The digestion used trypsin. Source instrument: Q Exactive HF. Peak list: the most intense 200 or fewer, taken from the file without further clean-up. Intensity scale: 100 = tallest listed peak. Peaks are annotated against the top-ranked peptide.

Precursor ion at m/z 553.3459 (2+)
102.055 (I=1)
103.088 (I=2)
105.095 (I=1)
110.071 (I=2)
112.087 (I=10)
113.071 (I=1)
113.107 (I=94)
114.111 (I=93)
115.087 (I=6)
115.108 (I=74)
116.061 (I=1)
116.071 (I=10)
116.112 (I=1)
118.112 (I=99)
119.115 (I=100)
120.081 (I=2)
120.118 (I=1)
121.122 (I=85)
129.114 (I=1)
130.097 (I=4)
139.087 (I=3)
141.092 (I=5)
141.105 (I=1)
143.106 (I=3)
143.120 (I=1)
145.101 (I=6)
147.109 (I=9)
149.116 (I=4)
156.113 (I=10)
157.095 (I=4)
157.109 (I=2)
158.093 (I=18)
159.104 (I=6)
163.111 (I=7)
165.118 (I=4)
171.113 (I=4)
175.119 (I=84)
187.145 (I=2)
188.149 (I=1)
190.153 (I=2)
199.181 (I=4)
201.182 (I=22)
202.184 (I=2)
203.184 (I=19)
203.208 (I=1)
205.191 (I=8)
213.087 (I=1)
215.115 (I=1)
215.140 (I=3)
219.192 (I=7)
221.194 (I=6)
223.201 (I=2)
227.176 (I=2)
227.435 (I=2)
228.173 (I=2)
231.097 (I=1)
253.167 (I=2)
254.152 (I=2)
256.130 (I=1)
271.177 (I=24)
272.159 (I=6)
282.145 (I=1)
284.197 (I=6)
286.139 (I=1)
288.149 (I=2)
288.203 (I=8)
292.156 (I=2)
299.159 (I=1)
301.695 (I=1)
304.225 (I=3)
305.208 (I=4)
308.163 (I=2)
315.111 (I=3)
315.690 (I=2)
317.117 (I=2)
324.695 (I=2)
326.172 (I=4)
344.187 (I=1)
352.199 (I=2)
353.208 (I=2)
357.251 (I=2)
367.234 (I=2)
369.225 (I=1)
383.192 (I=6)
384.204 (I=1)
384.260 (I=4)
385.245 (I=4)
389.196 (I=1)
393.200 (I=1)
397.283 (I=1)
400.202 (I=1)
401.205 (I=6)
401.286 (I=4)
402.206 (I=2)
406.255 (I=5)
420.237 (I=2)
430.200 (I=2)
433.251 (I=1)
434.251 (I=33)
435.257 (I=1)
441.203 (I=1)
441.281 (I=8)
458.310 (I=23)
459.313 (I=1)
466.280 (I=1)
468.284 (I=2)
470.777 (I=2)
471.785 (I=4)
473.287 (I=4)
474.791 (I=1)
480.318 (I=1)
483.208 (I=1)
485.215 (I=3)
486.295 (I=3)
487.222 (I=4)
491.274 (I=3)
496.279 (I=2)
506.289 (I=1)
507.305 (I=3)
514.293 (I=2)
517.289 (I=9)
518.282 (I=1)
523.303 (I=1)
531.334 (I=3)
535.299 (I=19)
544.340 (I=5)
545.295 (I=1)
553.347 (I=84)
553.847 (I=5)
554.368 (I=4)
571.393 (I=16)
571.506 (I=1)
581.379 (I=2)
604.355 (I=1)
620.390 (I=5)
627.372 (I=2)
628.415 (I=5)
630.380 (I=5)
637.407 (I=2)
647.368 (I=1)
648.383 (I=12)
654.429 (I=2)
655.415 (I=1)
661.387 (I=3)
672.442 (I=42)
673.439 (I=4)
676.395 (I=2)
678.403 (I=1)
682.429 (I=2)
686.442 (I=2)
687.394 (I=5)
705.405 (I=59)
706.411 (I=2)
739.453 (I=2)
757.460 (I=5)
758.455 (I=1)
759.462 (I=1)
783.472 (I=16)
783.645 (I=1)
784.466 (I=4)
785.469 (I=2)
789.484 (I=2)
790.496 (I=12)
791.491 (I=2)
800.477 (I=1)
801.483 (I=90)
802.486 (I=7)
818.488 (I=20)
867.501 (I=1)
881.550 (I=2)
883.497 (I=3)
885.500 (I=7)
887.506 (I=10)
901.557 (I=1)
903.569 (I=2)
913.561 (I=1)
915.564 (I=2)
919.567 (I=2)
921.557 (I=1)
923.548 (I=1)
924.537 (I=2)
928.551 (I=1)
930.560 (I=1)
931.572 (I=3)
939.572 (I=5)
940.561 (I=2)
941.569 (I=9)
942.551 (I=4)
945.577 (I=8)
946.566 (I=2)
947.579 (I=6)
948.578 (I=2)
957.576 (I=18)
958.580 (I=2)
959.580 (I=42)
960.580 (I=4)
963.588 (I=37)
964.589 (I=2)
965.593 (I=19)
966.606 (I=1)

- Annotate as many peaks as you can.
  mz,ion
175.119,y1 +R
288.203,y2 +L
401.286,y3 +L
458.310,y4 +G
571.393,y5 +L
672.442,y6 +T
434.251,b1 +[iTRAQ8plex]-E
535.299,b2 +T
648.383,b3 +L
705.405,b4 +G
818.488,b5 +L
931.572,b6 +L
157.109,y1-H2O
158.093,y1-NH3
271.177,y2-NH3
384.260,y3-NH3
441.281,y4-NH3
654.429,y6-H2O
655.415,y6-NH3
517.289,b2-H2O
630.380,b3-H2O
687.394,b4-H2O
800.477,b5-H2O
913.561,b6-H2O
406.255,a1
507.305,a2
620.390,a3
790.496,a5
544.340,precursor-H2O++
553.347,precursor++
171.113,int. LG
187.145,int. TL-CO
199.181,int. LL-CO
215.140,int. TL
227.176,int. LL
272.159,int. TLG
284.197,int. LGL
385.245,int. TLGL
102.055,imm E
112.087,imm R-NH3
129.114,imm R
113.107,tag reporter
114.111,tag reporter
115.108,tag reporter
116.112,tag reporter
118.112,tag reporter
119.115,tag reporter
120.118,tag reporter
121.122,tag reporter
435.257,b1 isotope
459.313,y4 isotope
553.847,precursor++ isotope
706.411,b4 isotope

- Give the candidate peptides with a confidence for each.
  [iTRAQ8plex]-ETLGLLR
Assignment confidence: 99%